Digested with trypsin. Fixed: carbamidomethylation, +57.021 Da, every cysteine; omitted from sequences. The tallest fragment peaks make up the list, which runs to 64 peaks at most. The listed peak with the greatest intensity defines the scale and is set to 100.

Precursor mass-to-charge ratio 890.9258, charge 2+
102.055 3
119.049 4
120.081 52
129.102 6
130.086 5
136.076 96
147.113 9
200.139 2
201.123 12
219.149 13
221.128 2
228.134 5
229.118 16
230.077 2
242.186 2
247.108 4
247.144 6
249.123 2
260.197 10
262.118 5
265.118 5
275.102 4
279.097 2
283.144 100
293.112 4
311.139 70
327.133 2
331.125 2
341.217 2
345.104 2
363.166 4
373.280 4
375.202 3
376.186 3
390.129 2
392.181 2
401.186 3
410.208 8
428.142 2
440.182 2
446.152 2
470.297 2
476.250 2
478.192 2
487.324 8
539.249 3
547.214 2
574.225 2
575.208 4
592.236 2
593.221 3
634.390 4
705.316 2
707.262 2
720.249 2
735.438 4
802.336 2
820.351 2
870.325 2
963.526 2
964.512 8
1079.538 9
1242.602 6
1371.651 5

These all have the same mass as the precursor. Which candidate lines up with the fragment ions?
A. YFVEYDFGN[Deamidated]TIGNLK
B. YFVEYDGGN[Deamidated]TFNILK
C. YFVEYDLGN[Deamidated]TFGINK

B, YFVEYDGGN[Deamidated]TFNILK. The matched b and y ions number 9 for A, 13 for B and 8 for C.

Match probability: 95%
Annotated peaks: 147.113 y1+ +K; 260.197 y2+ +L; 373.280 y3+ +I; 487.324 y4+ +N; 634.390 y5+ +F; 735.438 y6+ +T; 964.512 y9+ +GGN[Deamidated]; 1079.538 y10+ +D; 1242.602 y11+ +Y; 1371.651 y12+ +E; 311.139 b2+ +YF; 410.208 b3+ +V; 539.249 b4+ +E; 129.102 y1-H2O+; 130.086 y1-NH3+; 242.186 y2-H2O+; 470.297 y4-NH3+; 283.144 a2+; 200.139 internal-NI-CO; 201.123 internal-VE-CO; 219.149 internal-FV-CO; 221.128 internal-TF-CO; 228.134 internal-NI; 229.118 internal-VE; 230.077 internal-DGG; 247.144 internal-FV; 249.123 internal-TF; 262.118 internal-FN; 265.118 internal-EY-CO; 275.102 internal-EY-H2O; 279.097 internal-YD; 293.112 internal-EY; 331.125 internal-GGN[Deamidated]T; 341.217 internal-NIL; 345.104 internal-DGGN[Deamidated]; 363.166 internal-TFN; 375.202 internal-FNI; 376.186 internal-FVE; 392.181 internal-VEY; 476.250 internal-TFNI; 478.192 internal-N[Deamidated]TFN; 102.055 imm. E; 120.081 imm. F; 136.076 imm. Y